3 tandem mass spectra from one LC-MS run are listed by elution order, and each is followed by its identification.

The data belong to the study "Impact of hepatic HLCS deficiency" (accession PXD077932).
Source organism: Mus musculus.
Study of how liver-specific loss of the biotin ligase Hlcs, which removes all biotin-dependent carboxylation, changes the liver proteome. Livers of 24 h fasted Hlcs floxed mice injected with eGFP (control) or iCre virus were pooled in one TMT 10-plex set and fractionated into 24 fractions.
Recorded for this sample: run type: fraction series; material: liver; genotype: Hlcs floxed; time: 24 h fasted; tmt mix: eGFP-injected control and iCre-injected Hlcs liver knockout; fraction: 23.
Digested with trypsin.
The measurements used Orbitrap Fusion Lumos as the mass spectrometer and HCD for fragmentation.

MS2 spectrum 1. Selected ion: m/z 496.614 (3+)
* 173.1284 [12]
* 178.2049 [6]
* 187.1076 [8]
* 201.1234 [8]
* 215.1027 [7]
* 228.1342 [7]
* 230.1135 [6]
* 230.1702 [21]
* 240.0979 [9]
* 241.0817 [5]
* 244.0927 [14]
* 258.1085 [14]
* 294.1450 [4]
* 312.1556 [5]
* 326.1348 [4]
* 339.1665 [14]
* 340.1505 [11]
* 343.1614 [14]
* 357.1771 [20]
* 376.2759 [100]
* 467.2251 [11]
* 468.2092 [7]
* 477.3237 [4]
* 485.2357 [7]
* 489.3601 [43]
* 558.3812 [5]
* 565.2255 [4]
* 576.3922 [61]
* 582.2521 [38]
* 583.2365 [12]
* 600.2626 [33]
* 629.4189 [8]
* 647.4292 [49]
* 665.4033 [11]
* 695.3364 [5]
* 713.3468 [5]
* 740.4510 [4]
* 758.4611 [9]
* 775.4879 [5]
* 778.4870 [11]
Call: QEVQDLQASLK[+229.1629]
Probability: 0.99
Competing matches: nothing close
Peak annotations:
* 173.1284 [12] "internal SL-CO"
* 178.2049 [6] "unassigned"
* 187.1076 [8] "unassigned"
* 201.1234 [8] "internal SL"
* 215.1027 [7] "unassigned"
* 228.1342 [7] "internal VQ"
* 230.1135 [6] "a2"
* 230.1702 [21] "whole tag"
* 240.0979 [9] "b2-H2O"
* 241.0817 [5] "b2-NH3"
* 244.0927 [14] "internal QD"
* 258.1085 [14] "b2"
* 294.1450 [4] "unassigned"
* 312.1556 [5] "unassigned"
* 326.1348 [4] "unassigned"
* 339.1665 [14] "b3-H2O"
* 340.1505 [11] "b3-NH3"
* 343.1614 [14] "internal VQD"
* 357.1771 [20] "b3"
* 376.2759 [100] "y1"
* 467.2251 [11] "b4-H2O"
* 468.2092 [7] "b4-NH3"
* 477.3237 [4] "unassigned"
* 485.2357 [7] "b4"
* 489.3601 [43] "y2"
* 558.3812 [5] "y3-H2O"
* 565.2255 [4] "unassigned"
* 576.3922 [61] "y3"
* 582.2521 [38] "b5-H2O"
* 583.2365 [12] "b5-NH3"
* 600.2626 [33] "b5"
* 629.4189 [8] "y4-H2O"
* 647.4292 [49] "y4"
* 665.4033 [11] "unassigned"
* 695.3364 [5] "b6-H2O"
* 713.3468 [5] "b6"
* 740.4510 [4] "unassigned"
* 758.4611 [9] "y5-NH3"
* 775.4879 [5] "y5"
* 778.4870 [11] "unassigned"

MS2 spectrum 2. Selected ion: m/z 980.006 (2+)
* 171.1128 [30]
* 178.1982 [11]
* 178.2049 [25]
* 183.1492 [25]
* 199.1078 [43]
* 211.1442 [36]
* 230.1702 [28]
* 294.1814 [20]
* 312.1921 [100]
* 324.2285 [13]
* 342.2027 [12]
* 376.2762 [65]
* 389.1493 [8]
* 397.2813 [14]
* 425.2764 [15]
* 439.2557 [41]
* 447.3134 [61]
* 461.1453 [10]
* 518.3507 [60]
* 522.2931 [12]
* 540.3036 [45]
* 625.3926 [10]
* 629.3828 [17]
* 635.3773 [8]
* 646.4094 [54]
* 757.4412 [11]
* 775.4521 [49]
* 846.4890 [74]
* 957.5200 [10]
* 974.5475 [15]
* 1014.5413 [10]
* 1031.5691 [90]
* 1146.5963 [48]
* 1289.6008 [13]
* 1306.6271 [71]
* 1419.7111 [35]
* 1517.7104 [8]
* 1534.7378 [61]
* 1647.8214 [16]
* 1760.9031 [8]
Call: TPLIDLC[+57.0215]DGQAEQAAK[+229.1629]
Probability: 0.99
Competing matches: nothing close
Peak annotations:
* 171.1128 [30] "a2"
* 178.1982 [11] "unassigned"
* 178.2049 [25] "unassigned"
* 183.1492 [25] "internal PL-CO"
* 199.1078 [43] "b2"
* 211.1442 [36] "internal PL"
* 230.1702 [28] "whole tag"
* 294.1814 [20] "b3-H2O"
* 312.1921 [100] "b3"
* 324.2285 [13] "internal PLI"
* 342.2027 [12] "internal LID"
* 376.2762 [65] "y1"
* 389.1493 [8] "internal DLC[+57.0215]"
* 397.2813 [14] "a4"
* 425.2764 [15] "b4"
* 439.2557 [41] "internal PLID"
* 447.3134 [61] "y2"
* 461.1453 [10] "internal C[+57.0215]DGQ"
* 518.3507 [60] "y3"
* 522.2931 [12] "b5-H2O"
* 540.3036 [45] "b5"
* 625.3926 [10] "unassigned"
* 629.3828 [17] "y4-NH3"
* 635.3773 [8] "b6-H2O"
* 646.4094 [54] "y4"
* 757.4412 [11] "y5-H2O"
* 775.4521 [49] "y5"
* 846.4890 [74] "y6"
* 957.5200 [10] "y7-NH3"
* 974.5475 [15] "y7"
* 1014.5413 [10] "y8-NH3"
* 1031.5691 [90] "y8"
* 1146.5963 [48] "y9"
* 1289.6008 [13] "y10-NH3"
* 1306.6271 [71] "y10"
* 1419.7111 [35] "y11"
* 1517.7104 [8] "y12-NH3"
* 1534.7378 [61] "y12"
* 1647.8214 [16] "y13"
* 1760.9031 [8] "y14"

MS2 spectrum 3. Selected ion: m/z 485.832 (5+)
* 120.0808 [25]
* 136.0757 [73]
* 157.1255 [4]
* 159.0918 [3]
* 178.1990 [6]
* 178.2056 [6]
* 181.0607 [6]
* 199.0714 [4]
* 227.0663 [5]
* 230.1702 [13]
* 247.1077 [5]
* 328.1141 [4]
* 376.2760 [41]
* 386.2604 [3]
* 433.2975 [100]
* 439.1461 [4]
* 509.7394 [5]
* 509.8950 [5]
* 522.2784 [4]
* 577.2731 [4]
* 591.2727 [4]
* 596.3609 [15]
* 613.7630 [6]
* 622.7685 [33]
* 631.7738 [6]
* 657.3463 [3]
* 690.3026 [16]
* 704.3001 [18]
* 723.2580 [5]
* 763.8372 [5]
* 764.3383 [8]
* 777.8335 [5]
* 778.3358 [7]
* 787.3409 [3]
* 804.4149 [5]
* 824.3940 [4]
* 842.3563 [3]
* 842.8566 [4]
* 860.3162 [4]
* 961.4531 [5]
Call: EDTEEHHLRDYFEQYGK[+229.1629]
Probability: 0.90
Competing matches: nothing close
Peak annotations:
* 120.0808 [25] "immonium F"
* 136.0757 [73] "immonium Y"
* 157.1255 [4] "unassigned"
* 159.0918 [3] "unassigned"
* 178.1990 [6] "unassigned"
* 178.2056 [6] "unassigned"
* 181.0607 [6] "unassigned"
* 199.0714 [4] "unassigned"
* 227.0663 [5] "b2-H2O"
* 230.1702 [13] "whole tag"
* 247.1077 [5] "unassigned"
* 328.1141 [4] "b3-H2O"
* 376.2760 [41] "y1"
* 386.2604 [3] "unassigned"
* 433.2975 [100] "y2"
* 439.1461 [4] "unassigned"
* 509.7394 [5] "unassigned"
* 509.8950 [5] "unassigned"
* 522.2784 [4] "internal HLRD"
* 577.2731 [4] "unassigned"
* 591.2727 [4] "unassigned"
* 596.3609 [15] "y3"
* 613.7630 [6] "unassigned"
* 622.7685 [33] "b10-H2O^2"
* 631.7738 [6] "b10^2"
* 657.3463 [3] "unassigned"
* 690.3026 [16] "unassigned"
* 704.3001 [18] "b11-H2O^2"
* 723.2580 [5] "b6-H2O"
* 763.8372 [5] "unassigned"
* 764.3383 [8] "unassigned"
* 777.8335 [5] "b12-H2O^2"
* 778.3358 [7] "b12-NH3^2"
* 787.3409 [3] "unassigned"
* 804.4149 [5] "unassigned"
* 824.3940 [4] "unassigned"
* 842.3563 [3] "b13-H2O^2"
* 842.8566 [4] "b13-NH3^2"
* 860.3162 [4] "b7-H2O"
* 961.4531 [5] "unassigned"